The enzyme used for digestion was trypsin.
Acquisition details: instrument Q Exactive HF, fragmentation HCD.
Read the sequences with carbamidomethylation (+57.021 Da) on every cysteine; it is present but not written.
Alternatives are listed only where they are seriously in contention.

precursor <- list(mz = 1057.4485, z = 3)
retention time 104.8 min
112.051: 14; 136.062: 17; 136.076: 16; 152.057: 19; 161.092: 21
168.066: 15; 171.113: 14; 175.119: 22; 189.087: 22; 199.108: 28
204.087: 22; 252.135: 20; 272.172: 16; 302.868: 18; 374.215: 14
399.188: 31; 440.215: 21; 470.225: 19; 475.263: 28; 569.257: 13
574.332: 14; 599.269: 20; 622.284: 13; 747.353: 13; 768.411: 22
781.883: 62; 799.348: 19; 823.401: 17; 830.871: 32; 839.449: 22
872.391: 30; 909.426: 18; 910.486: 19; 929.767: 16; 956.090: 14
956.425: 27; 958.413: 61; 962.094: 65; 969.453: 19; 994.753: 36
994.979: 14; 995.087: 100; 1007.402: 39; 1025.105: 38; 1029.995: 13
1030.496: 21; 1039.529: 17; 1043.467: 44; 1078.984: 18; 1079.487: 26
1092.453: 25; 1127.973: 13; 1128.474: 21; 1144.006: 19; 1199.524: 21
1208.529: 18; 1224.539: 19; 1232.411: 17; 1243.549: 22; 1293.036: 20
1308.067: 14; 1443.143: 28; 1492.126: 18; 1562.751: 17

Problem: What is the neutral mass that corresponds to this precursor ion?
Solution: Taking the proton mass 1.00728 off the m/z and then multiplying by 3 gives 3169.324 Da.

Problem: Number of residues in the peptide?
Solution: Residues: 30.

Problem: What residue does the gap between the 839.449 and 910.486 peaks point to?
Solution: With a residue mass of 71.037, alanine (A) matches the gap of 71.037.

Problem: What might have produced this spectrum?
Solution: STPTAEAEEAGIGDT[Phospho]PS[Phospho]LEDEAAGHVTQAR, secure

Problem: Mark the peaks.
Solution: a2 161.092; GI internal 171.113; y1 175.119; b2 189.087; TP internal 199.108; y3 374.215; PTAE internal 399.188; b5-H2O 440.215; PTAEA internal 470.225; y4 475.263; b6-H2O 569.257; y5 574.332; PTAEAE internal 599.269; y7 768.411; y15-H3PO4++ 781.883; y15++ 830.871; y8 839.449; y16-H3PO4++ 872.391; y9 910.486; y18-H3PO4++ 958.413; y28+++ 994.753; y28+++ iso1 995.087; y18++ 1007.402; y10 1039.529; y20-H3PO4++ 1043.467; y21-H3PO4++ 1078.984; y21-H3PO4++ iso1 1079.487; y20++ 1092.453; y21++ 1127.973; y21++ iso1 1128.474; y24-H3PO4++ 1243.549; y25-H3PO4++ 1308.067; y15-H3PO4 1562.751